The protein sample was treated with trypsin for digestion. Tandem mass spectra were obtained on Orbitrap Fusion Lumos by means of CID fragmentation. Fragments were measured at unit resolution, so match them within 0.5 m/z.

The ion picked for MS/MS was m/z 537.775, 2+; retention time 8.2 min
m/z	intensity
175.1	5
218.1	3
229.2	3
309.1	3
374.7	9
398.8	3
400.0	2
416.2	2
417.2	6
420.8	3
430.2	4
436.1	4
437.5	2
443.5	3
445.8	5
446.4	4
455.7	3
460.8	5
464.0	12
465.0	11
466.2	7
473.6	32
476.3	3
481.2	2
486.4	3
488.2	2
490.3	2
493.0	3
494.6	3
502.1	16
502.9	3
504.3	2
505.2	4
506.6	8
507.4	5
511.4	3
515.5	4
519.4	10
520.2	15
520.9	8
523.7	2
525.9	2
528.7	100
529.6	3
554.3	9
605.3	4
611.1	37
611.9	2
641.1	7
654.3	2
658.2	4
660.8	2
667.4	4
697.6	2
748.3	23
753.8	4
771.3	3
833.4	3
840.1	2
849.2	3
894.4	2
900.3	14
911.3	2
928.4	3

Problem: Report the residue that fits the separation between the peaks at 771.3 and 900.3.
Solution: Measured gap 129.0 versus residue mass 129.0: a match to glutamate (E).

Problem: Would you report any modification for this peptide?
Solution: None to report.

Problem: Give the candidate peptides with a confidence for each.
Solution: AGPTHGHLER
Confidence in the match: 99%
Also possible: none found

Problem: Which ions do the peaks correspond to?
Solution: 528.7 = precursor-18^2+; 611.1 = y5; 473.6 = y8^2+; 748.3 = y6; 502.1 = y9^2+; 900.3 = b9; 464.0 = b5; 374.7 = y6^2+; 554.3 = y4; 417.2 = y3; 175.1 = y1; 658.2 = b7; 928.4 = y8-18; 771.3 = b8; 309.1 = b4-18; 611.9 = y5 M+1

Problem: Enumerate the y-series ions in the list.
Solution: y1, y3, y4, y5, y6, y8 and y9.

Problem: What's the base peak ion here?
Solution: m/z 528.7 is labelled precursor-18^2+, which refers to the whole peptide after loss of water.

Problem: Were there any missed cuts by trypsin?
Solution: Count: 0.

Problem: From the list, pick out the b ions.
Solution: b5, b7, b8 and b9.